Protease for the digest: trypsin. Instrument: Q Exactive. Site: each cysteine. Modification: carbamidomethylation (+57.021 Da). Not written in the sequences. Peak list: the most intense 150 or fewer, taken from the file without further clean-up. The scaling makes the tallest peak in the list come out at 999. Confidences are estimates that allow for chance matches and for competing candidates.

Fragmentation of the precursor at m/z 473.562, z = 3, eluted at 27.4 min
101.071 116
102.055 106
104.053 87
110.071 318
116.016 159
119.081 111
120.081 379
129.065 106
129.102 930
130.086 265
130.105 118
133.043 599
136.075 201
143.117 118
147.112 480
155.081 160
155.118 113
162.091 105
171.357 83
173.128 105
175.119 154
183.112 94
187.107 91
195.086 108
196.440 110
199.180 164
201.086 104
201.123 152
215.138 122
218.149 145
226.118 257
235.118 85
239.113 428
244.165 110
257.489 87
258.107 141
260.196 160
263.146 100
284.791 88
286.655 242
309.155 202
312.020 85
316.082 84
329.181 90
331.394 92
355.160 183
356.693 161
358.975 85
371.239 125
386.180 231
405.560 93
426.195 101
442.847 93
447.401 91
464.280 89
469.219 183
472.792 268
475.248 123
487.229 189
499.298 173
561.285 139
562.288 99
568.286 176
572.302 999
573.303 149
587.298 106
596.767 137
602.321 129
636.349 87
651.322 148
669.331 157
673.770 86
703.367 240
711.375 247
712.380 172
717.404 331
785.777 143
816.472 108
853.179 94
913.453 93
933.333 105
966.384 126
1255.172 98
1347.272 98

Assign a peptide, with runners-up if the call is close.
THFTVTCPGAEAK - confident

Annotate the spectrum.
immonium E (102.055), immonium H (110.071), immonium F (120.081), y1-H2O (129.102), y1-NH3 (130.086), y1-H2O isotope (130.105), immonium C(cam) (133.043), y1 (147.112), y2-NH3 (201.123), y2 (218.149), int PGA (226.118), b2 (239.113), int GAE (258.107), y6 2+ (286.655), y3-H2O (329.181), int PGAE (355.160), b3 (386.180), int PGAEA (426.195), b4-H2O (469.219), y5 (475.248), b4 (487.229), b5-H2O (568.286), y6 (572.302), y6 isotope (573.303), b6-H2O (669.331)

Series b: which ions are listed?
b2, b3 and b4.

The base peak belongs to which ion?
For m/z 572.302, the assignment is y6: the last 6 residues (PGAEAK), charge 1+.

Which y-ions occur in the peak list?
y1, y2, y5 and y6.